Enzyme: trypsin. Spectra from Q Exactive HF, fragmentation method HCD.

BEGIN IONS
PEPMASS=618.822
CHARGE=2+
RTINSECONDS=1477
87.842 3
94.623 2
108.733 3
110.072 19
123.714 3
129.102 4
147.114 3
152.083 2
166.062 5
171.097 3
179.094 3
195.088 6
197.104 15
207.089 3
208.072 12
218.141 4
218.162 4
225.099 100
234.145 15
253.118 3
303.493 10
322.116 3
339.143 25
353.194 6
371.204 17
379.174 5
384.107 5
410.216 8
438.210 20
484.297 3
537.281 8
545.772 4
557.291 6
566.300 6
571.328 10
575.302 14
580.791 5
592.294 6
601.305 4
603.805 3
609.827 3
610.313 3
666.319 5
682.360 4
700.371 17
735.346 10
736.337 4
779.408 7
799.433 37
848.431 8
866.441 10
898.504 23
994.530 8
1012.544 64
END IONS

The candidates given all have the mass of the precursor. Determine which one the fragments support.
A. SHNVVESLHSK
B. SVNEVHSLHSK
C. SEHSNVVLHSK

SHNVVESLHSK, labeled A. Count of matched b and y ions: 17 for A, 9 for B and 7 for C.

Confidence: confident, 99%
Marked peaks: b2 225.099, y9 1012.544, y7 799.433, b3 339.143, y8 898.504, b4 438.210, immonium H 110.072, y3 371.204, y6 700.371, y2 234.145, a2 197.104, y10 2+ 575.302, b8 866.441, b7-H2O 735.346, y5 571.328, y9-H2O 994.530, b8-H2O 848.431, a4 410.216, b5 537.281, y3-H2O 353.194, y10-H2O 2+ 566.300, b6 666.319, y1-H2O 129.102, y6-H2O 682.360, b10 2+ 545.772, b7-NH3 736.337, b2-H2O 207.089, b3-NH3 322.116, parent-H2O 2+ 609.827, parent-NH3 2+ 610.313, y1 147.114, y4 484.297